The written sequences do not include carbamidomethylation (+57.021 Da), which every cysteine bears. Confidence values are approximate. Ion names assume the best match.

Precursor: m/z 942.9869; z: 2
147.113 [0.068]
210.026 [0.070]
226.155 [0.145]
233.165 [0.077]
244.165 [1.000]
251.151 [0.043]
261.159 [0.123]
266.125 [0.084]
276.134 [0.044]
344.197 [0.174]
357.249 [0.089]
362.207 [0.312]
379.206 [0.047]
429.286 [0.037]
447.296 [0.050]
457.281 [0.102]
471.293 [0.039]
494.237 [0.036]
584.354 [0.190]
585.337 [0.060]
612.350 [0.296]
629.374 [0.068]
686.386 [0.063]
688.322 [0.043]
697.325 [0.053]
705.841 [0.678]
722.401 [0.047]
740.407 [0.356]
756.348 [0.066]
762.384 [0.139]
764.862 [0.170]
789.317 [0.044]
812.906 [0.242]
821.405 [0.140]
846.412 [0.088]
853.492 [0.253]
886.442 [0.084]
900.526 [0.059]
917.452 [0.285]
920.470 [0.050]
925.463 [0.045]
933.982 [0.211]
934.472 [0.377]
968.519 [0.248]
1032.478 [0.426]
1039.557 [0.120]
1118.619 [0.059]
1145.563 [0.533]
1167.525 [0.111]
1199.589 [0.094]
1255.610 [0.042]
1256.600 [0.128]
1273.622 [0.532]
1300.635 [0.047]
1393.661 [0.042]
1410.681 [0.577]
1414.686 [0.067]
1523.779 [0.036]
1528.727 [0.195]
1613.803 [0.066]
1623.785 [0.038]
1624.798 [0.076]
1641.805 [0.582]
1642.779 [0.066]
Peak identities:
147.11: y1 +K
244.17: y2 +P
357.25: y3 +L
471.29: y4 +N
585.34: y5 +N
686.39: y6 +T
846.41: y7 +C
917.45: y8 +A
1032.48: y9 +D
1145.56: y10 +I
1273.62: y11 +Q
1410.68: y12 +H
705.84: y12^2
762.38: y13^2 +I
1624.80: y14 +T
812.91: y14^2
886.44: y15^2 +F
261.16: b2 +LF
362.21: b3 +T
612.35: b5 +IH
740.41: b6 +Q
853.49: b7 +I
968.52: b8 +D
1039.56: b9 +A
1199.59: b10 +C
1300.64: b11 +T
1414.69: b12 +N
1528.73: b13 +N
764.86: b13^2
1641.81: b14 +L
821.41: b14^2
226.16: y2-H2O
1255.61: y11-H2O
1256.60: y11-NH3
1393.66: y12-NH3
697.33: y12-NH3^2
344.20: b3-H2O
457.28: b4-H2O
722.40: b6-H2O
756.35: b13-NH3^2
1623.79: b14-H2O
233.17: a2
584.35: a5
1613.80: a14
933.98: prec-H2O^2
934.47: prec-NH3^2
251.15: internal IH
266.13: internal HQ
379.21: internal IHQ
494.24: internal HQID
Call: LFTIHQIDACTNNLPK
Estimated confidence: 99%
Modified residues: only the fixed ones
Formula: C83H133N23O25S
Precursor error: +1.5 ppm
Matched intensity: 93%
Backbone bonds with an ion: 15 of 15
Protein: E3 ubiquitin-protein ligase SMURF2 (SMURF2, Q9HAU4)
Species: Homo sapiens
Neutral mass: 1883.959 Da
Residues the ladder does not order: none

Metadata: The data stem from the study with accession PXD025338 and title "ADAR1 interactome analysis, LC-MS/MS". Taxonomy: Homo sapiens. Conditions of this sample: strain: HEK-293T; material: cells. Enzymatic digestion was performed using trypsin. Peptides were fragmented with HCD and the spectra were recorded on Q Exactive.